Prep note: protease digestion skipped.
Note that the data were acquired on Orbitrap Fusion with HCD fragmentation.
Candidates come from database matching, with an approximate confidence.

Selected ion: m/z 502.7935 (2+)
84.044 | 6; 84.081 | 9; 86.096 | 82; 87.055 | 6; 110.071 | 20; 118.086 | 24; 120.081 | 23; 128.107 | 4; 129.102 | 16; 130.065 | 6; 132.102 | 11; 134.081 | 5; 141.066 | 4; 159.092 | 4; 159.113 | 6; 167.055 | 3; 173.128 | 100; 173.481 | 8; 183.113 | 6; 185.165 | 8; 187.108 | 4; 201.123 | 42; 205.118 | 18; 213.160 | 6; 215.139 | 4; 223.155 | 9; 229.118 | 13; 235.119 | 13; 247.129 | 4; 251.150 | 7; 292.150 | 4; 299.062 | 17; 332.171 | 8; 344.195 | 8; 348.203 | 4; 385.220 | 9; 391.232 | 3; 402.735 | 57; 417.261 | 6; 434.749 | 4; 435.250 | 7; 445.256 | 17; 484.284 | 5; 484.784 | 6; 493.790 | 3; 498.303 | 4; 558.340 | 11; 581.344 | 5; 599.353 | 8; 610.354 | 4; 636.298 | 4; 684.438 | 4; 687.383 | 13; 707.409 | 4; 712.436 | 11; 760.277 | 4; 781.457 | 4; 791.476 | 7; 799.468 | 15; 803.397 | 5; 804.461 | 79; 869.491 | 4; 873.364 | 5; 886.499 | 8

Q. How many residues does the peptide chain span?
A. 9 amino acid residues.

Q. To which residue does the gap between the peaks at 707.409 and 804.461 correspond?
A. The spacing of 97.052 matches proline (P), whose residue mass is 97.053.

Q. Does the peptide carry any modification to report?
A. No, there is none to report.

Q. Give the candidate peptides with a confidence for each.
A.
1. SLPPHILEV (0.99)

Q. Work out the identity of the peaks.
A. {"118.086": "y1", "247.129": "y2", "610.354": "y5", "707.409": "y6", "804.461": "y7", "402.735": "y7++", "201.123": "b2", "229.118": "y2-H2O", "183.113": "b2-H2O", "869.491": "b8-H2O", "435.250": "b8-H2O++", "173.128": "a2", "493.790": "parent-H2O++", "223.155": "int HI-CO", "235.119": "int PH", "251.150": "int HI", "332.171": "int PPH", "348.203": "int PHI", "445.256": "int LPPH", "558.340": "int PPHIL", "687.383": "int PPHILE", "84.044": "immonium E-H2O", "86.096": "immonium L/I", "110.071": "immonium H"}
Probably co-isolated: RIDITLSSV, charge 2, m/z 502.29; its peaks: y2 205.118, y3 292.150, b3 385.220, b4 498.303, b5 599.353, b6 712.436, b7 799.468, b8 886.499